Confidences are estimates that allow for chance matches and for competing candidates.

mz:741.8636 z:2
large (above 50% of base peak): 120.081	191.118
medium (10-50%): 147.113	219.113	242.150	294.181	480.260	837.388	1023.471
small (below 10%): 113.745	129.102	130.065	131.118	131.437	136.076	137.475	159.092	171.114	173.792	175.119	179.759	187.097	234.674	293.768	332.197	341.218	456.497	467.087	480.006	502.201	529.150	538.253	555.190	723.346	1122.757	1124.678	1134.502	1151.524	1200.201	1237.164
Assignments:
mz,ion
147.113,y1
294.181,y2
480.260,y3
723.346,y5
837.388,y6
1023.471,y7
1151.524,y8
219.113,b2
332.197,b3
129.102,y1-H2O
1134.502,y8-NH3
191.118,a2
242.150,internal-LQ
120.081,Imm-F
159.092,Imm-W
Likeliest peptide: AFLQWNDQWFK
Est. probability: 99%
PTMs: none
Theoretical neutral mass: 1481.7092 Da
Matched intensity: 75%
Measured neutral mass: 1481.713 Da
Specificity: one end was not made by the enzyme
Order not fixed by the main ion series: A1-F2, D7-Q8

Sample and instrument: Protein digestion was performed with trypsin. Instrument used: Q Exactive.